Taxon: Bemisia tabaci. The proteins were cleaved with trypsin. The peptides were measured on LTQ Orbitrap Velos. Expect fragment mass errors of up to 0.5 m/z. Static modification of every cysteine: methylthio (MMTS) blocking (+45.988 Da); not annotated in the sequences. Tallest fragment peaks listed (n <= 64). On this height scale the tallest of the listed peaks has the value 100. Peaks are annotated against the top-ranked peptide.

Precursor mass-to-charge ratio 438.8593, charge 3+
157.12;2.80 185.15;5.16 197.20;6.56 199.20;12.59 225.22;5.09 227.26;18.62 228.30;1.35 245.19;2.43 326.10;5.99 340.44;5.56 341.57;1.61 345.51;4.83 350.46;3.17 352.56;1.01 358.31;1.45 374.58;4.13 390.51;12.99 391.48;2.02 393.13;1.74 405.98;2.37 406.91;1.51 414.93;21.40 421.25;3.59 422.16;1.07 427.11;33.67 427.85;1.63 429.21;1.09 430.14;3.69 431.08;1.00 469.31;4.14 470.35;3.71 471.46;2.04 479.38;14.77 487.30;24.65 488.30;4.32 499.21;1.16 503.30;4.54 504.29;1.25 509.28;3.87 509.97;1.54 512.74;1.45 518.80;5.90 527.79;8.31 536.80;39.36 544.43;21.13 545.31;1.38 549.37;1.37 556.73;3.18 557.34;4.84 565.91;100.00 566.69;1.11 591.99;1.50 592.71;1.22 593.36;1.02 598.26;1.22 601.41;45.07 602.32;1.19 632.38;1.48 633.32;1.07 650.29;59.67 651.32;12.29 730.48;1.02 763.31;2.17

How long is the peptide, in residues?
Peptide length = 10 residues.

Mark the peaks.
245.19 y2-17, 350.46 y5^2+, 414.93 y6^2+, 430.14 y3-18, 431.08 y3-18 M+1, 479.38 y7^2+, 487.30 b4, 488.30 b4 M+1, 536.80 y8^2+

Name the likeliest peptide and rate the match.
EIDEENHWDK [99%]